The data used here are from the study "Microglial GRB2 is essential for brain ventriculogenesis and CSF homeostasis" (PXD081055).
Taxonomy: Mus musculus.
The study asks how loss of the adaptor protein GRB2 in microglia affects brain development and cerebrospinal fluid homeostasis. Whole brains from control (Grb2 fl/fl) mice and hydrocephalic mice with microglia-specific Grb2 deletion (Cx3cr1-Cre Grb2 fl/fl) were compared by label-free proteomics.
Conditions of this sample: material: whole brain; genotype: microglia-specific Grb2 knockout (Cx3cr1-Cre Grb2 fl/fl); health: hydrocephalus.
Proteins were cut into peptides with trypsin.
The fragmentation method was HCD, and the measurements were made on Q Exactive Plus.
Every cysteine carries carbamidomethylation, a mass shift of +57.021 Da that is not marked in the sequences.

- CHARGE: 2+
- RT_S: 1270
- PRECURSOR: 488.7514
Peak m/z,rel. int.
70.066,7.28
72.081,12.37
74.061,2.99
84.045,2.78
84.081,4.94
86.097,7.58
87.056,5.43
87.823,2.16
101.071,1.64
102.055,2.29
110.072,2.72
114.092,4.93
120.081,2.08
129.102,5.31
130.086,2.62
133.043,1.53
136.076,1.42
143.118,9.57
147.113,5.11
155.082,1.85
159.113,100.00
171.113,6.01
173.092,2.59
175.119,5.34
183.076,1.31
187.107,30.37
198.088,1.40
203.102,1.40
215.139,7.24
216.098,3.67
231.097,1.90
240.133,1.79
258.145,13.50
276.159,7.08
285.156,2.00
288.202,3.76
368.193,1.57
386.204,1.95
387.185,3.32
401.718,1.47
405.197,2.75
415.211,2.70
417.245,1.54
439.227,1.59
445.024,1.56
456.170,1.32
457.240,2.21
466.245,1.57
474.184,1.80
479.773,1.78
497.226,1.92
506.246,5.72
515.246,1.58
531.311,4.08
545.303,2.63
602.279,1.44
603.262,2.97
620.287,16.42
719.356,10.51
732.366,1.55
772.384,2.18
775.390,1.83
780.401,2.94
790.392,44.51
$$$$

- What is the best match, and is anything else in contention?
  1) SVAVNTEEK (0.99)

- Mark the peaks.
  Imm-V = 72.081 | Imm-T = 74.061 | Imm-E-H2O = 84.045 | Imm-K-NH3 = 84.081 | Imm-N = 87.056 | Imm-E = 102.055 | y1-H2O = 129.102 | y1-NH3 = 130.086 | int VA-CO = 143.118 | y1 = 147.113 | a2 = 159.113 | int VA = 171.113 | b2 = 187.107 | int NT-H2O = 198.088 | int TE-CO = 203.102 | int NT = 216.098 | int TE = 231.097 | b3-H2O = 240.133 | b3 = 258.145 | int AVN = 285.156 | int AVNT = 386.204 | y3-H2O = 387.185 | y3 = 405.197 | int NTEE = 474.184 | y4 = 506.246 | y5-H2O = 602.279 | y5-NH3 = 603.262 | y5 = 620.287 | y6 = 719.356 | y7-H2O = 772.384 | y7 = 790.392

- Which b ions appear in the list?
  b2 and b3.

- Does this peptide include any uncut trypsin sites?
  No, none.

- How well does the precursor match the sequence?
  Calculated m/z: 488.7509; error: +1.0 ppm.

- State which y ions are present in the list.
  y1, y3, y4, y5, y6 and y7.